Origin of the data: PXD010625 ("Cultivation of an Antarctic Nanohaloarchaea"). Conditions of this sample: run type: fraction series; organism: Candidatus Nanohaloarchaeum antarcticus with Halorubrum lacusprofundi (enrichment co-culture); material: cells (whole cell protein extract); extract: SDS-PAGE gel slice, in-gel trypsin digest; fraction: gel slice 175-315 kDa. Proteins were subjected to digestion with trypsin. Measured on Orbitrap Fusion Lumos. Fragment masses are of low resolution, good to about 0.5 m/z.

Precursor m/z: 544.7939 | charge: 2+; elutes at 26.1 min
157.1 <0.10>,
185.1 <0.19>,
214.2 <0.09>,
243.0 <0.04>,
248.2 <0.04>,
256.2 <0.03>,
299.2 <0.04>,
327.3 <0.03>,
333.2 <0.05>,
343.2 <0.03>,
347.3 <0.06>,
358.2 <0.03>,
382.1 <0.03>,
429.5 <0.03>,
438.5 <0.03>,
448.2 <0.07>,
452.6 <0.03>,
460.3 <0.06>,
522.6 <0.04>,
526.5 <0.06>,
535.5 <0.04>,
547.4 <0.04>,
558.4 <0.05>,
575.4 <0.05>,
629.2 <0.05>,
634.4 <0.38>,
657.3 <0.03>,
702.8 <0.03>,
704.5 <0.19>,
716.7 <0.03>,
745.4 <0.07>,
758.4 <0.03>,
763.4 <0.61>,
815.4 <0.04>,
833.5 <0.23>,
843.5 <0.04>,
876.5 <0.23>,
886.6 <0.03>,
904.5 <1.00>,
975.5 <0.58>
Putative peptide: IAAEEDIVTK
ID confidence: 0.99
Modifications: none | Elemental formula: C47H81N11O18 | Mass error: -2.6 ppm | Bond coverage: 8 of 9 | Measured neutral mass: 1087.573 Da | Residues the ladder does not order: T9-K10
Peak assignments: 904.5 = y8; 975.5 = y9; 833.5 = y7; 704.5 = y6; 185.1 = b2; 157.1 = a2; 460.3 = y4; 347.3 = y3; 575.4 = y5; 629.2 = b6; 558.4 = y5-NH3; 815.4 = y7-H2O; 248.2 = y2; 256.2 = b3; 886.6 = y8-H2O